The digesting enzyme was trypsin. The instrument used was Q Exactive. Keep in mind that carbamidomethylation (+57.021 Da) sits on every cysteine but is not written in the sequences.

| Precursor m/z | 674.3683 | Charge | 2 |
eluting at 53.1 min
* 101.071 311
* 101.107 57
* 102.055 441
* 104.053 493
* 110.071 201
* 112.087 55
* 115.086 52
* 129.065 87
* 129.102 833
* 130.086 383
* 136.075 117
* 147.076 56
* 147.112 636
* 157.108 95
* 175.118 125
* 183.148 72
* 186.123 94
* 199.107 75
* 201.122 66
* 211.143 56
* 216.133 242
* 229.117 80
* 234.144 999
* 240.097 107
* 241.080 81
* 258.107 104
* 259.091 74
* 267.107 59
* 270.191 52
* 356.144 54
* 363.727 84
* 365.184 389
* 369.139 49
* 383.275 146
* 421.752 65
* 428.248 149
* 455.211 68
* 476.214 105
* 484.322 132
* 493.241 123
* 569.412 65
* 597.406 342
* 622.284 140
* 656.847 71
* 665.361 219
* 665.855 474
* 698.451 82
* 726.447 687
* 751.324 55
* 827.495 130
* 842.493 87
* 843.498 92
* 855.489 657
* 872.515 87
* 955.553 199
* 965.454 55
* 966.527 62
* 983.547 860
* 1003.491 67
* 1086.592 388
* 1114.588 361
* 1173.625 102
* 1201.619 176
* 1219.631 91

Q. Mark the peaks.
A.
234.14	y2+
983.55	b8+
129.10	y1-H2O+
726.45	b6+
855.49	b7+
147.11	y1+
104.05	imm M
665.86	parent-NH3++
102.06	imm E
365.18	y3+
1086.59	a9+
130.09	y1-NH3+
1114.59	b9+
597.41	b5+
101.07	imm Q
216.13	y2-H2O+
665.36	parent-H2O++
955.55	a8+
1201.62	b10+
428.25	b7++
383.28	b3+
622.28	y5+
484.32	b4+
827.50	a7+
493.24	y4+
240.10	EQ-H2O internal
476.21	y4-NH3+
258.11	EQ internal
1173.63	a10+
363.73	b6++
698.45	a6+
241.08	EE-H2O internal
259.09	EE internal
569.41	a5+
966.53	b8-NH3+
101.11	imm K
112.09	imm R-NH3
751.32	y6+
965.45	y8+
270.19	b2+

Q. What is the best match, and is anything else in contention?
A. RIITLEEQMSK (99%)

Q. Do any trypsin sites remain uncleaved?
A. Number missed: 1, directly after R1.

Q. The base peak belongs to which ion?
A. m/z 234.144, ion y2+, the last 2 residues (SK), charge 1+.

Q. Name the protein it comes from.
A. Coronin (CORO1C, A0A671X2Y6), residues 1161 to 1171.

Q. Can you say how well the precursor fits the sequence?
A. -0.5 ppm, based on a calculated m/z of 674.3687.